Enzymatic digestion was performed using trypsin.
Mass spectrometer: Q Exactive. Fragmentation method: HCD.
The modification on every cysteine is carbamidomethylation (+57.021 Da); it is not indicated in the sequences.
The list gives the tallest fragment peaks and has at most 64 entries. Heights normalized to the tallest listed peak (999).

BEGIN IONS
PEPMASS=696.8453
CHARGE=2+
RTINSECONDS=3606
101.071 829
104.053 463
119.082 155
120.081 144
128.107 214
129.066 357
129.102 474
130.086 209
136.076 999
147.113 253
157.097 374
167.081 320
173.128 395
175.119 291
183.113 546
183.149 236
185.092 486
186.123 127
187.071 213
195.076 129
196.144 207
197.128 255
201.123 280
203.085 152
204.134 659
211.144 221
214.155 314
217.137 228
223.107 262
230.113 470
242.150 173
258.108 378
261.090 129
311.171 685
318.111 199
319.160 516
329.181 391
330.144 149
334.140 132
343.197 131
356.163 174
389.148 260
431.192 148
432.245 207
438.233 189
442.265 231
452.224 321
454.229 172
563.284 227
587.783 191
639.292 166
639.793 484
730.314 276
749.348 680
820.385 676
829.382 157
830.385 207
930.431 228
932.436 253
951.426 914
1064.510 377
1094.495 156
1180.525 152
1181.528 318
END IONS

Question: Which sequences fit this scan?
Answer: VTQIMAGEMIDGK, confident

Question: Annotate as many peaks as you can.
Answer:
951.426: y9
101.071: Imm-Q
311.171: b3-H2O
749.348: y7
820.385: y8
204.134: y2
183.113: b2-H2O
319.160: y3
129.102: y1-H2O
104.053: Imm-M
173.128: a2
329.181: b3
258.108: internal AGE
1064.510: y10
201.123: b2
389.148: internal MAGE
147.113: y1
442.265: b4
563.284: y5
130.086: y1-NH3
432.245: y4
318.111: internal GEM
587.783: y11-H2O++
431.192: internal GEMI
343.197: internal TQI
186.123: y2-H2O

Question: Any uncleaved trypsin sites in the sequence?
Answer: No missed sites.

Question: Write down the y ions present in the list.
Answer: y1, y2, y3, y4, y5, y7, y8, y9 and y10.